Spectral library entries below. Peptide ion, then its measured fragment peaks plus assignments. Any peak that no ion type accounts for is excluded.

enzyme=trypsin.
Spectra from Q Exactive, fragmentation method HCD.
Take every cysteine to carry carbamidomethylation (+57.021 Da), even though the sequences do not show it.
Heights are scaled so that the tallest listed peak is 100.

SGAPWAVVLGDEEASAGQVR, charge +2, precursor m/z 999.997
[175.118, 14%] [y1] [186.087, 4%] [internal GQ] [256.144, 8%] [internal PW-CO] [284.138, 12%] [internal PW] [313.150, 5%] [b4] [355.174, 24%] [internal APW]
[454.243, 22%] [internal PWAV] [481.216, 4%] [b5-H2O] [499.227, 8%] [b5] [530.302, 6%] [y5] [542.272, 6%] [a6] [552.253, 11%] [b6-H2O]
[570.265, 28%] [b6] [617.337, 12%] [y6] [641.341, 9%] [a7] [651.322, 9%] [b7-H2O] [666.394, 9%] [internal PWAVVL] [669.333, 36%] [b7]
[688.373, 11%] [y7] [740.409, 4%] [a8] [768.402, 27%] [b8] [817.415, 11%] [y8] [881.485, 14%] [b9] [892.453, 19%] [y17 2+]
[946.454, 15%] [y9] [1061.489, 18%] [y10] [1118.503, 100%] [y11] [1231.587, 67%] [y12] [1330.654, 68%] [y13] [1429.722, 31%] [y14]
[1500.756, 15%] [y15]
Posterior probability: 99%

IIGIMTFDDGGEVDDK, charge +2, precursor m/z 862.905
[120.081, 19%] [imm(F)] [129.102, 4%] [y1-H2O] [143.117, 12%] [internal IG-CO] [147.112, 5%] [y1] [171.112, 8%] [internal IG] [199.180, 74%] [a2]
[227.174, 44%] [b2] [233.094, 5%] [internal MT] [262.138, 10%] [y2] [284.195, 97%] [b3] [302.151, 9%] [internal GIM] [369.284, 41%] [a4]
[377.165, 15%] [y3] [397.278, 18%] [b4] [403.202, 5%] [internal GIMT] [415.236, 16%] [internal IGIM] [476.233, 10%] [y4] [528.318, 5%] [b5]
[655.759, 4%] [y12-H2O 2+] [662.298, 5%] [y6] [664.766, 6%] [y12 2+] [719.318, 26%] [y7] [740.812, 7%] [y14-H2O 2+] [806.365, 6%] [y15 2+]
[834.337, 17%] [y8] [853.899, 6%] [prec-H2O 2+] [949.367, 31%] [y9] [1096.437, 45%] [y10] [1197.484, 68%] [y11] [1310.510, 9%] [y12-H2O]
[1328.524, 100%] [y12] [1441.612, 6%] [y13] [1498.628, 58%] [y14]
Posterior probability: 99%

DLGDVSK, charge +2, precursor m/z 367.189
[72.081, 7%] [imm(V)] [84.081, 4%] [imm(K-NH3)] [86.097, 17%] [imm(L/I)] [88.039, 3%] [a1] [129.102, 5%] [y1-H2O] [130.086, 2%] [y1-NH3]
[147.112, 8%] [y1] [187.107, 2%] [internal VS] [201.122, 100%] [a2] [216.133, 4%] [y2-H2O] [229.117, 7%] [b2] [234.144, 20%] [y2]
[272.122, 4%] [internal GDV] [333.212, 11%] [y3] [359.154, 3%] [internal GDVS] [448.239, 3%] [y4] [505.259, 48%] [y5]
Posterior probability: 99%

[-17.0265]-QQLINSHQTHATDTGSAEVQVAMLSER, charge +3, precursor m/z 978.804
[353.180, 48%] [b3] [391.192, 21%] [y3] [504.276, 21%] [y4] [585.783, 22%] [b10 2+] [621.297, 23%] [b11 2+] [635.318, 31%] [y5]
[671.824, 22%] [b12 2+] [706.352, 78%] [y6] [729.339, 42%] [b13 2+] [779.865, 17%] [b14 2+] [799.374, 17%] [b15-H2O 2+] [805.420, 57%] [y7]
[808.381, 21%] [b15 2+] [842.880, 27%] [b16-H2O 2+] [851.892, 25%] [b16 2+] [878.400, 40%] [b17-H2O 2+] [887.407, 27%] [b17 2+] [933.481, 91%] [y8]
[943.424, 20%] [b18-NH3 2+] [951.931, 100%] [b18 2+] [972.804, 41%] [prec-H2O 3+] [1001.462, 42%] [b19 2+] [1032.550, 57%] [y9] [1056.988, 19%] [b20-NH3 2+]
[1065.496, 48%] [b20 2+] [1115.028, 32%] [b21 2+] [1150.547, 19%] [b22 2+] [1161.590, 56%] [y10] [1178.040, 16%] [y22 2+] [1207.547, 15%] [b23-NH3 2+]
[1232.626, 28%] [y11] [1235.067, 26%] [y23 2+] [1319.652, 25%] [y12] [1376.684, 24%] [y13] [1477.729, 20%] [y14] [1693.796, 14%] [y16]
Posterior probability: 99%

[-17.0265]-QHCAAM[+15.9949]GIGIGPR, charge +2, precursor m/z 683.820
[175.118, 33%] [y1] [221.103, 35%] [a2] [249.097, 100%] [b2] [268.164, 30%] [internal IGP] [329.192, 58%] [y3] [381.132, 27%] [a3]
[409.127, 82%] [b3] [480.164, 58%] [b4] [499.296, 70%] [y5] [551.200, 55%] [b5] [651.819, 68%] [prec-CH4SO 2+] [669.402, 62%] [y7]
[674.819, 20%] [prec-H2O 2+] [698.236, 26%] [b6] [752.438, 29%] [y8-CH4SO] [755.255, 15%] [b7] [816.438, 34%] [y8] [823.477, 34%] [y9-CH4SO]
[868.339, 15%] [b8] [887.473, 47%] [y9] [894.515, 27%] [y10-CH4SO] [958.512, 39%] [y10] [1054.539, 22%] [y11-CH4SO] [1118.540, 37%] [y11]
Posterior probability: 99%